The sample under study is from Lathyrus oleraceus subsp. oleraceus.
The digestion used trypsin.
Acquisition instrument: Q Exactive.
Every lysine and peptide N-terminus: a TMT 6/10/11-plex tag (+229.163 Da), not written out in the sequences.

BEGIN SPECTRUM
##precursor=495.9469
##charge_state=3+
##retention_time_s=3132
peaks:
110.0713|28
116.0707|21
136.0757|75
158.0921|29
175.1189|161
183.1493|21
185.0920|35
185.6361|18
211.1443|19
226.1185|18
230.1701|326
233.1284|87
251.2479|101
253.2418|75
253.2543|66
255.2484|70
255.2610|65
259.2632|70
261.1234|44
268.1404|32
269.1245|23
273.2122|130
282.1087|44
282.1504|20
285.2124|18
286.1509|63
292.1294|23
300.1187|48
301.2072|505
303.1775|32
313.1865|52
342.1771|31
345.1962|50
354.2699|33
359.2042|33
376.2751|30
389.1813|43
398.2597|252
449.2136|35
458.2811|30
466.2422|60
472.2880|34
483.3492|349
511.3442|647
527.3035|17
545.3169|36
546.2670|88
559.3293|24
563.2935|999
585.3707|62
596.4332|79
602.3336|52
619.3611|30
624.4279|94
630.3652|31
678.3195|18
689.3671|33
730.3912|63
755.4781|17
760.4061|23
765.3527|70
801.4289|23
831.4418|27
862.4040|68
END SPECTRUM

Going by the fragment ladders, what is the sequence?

The precursor, m/z 495.9469 with charge state 3+, has neutral mass 1484.819 Da.

We read the y series from the C-terminus, starting from water plus a proton (19.018):
y1 175.1189: +156.1011 = R
y2 303.1775: +128.0586 = Q
y3 466.2422: +163.0647 = Y
y4 563.2935: +97.0513 = P
y5 678.3195: +115.0260 = D
y6 765.3527: +87.0332 = S
y7 862.4040: +97.0513 = P
From the final y ion to the full peptide (MH+): 623.42 = an unread stretch

b series, read from the N-terminus, beginning at a proton (1.007):
b1 301.2072: +300.1999 = A with the terminal +229.16
b2 398.2597: +97.0525 = P
b3 511.3442: +113.0845 = L/I
b4 624.4279: +113.0837 = L/I

With a calculated mass of 1484.819 Da, APLLPSDPYQR is the matched peptide. The mass differences alone cannot distinguish L from I.

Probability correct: 99%
Fragment annotation: 136.0757 = imm Y, 158.0921 = y_1-NH3, 175.1189 = y_1, 183.1493 = internal PL-CO, 185.0920 = internal PS, 211.1443 = internal PL, 230.1701 = cleaved tag, 233.1284 = internal PY-CO, 261.1234 = internal PY, 273.2122 = a_1, 282.1087 = internal PSD-H2O, 282.1504 = y_4 2+, 286.1509 = y_2-NH3, 292.1294 = internal YQ, 300.1187 = internal PSD, 301.2072 = b_1, 303.1775 = y_2, 389.1813 = internal PYQ, 398.2597 = b_2, 449.2136 = y_3-NH3, 466.2422 = y_3, 483.3492 = a_3, 511.3442 = b_3, 546.2670 = y_4-NH3, 563.2935 = y_4, 596.4332 = a_4, 624.4279 = b_4, 678.3195 = y_5, 765.3527 = y_6, 862.4040 = y_7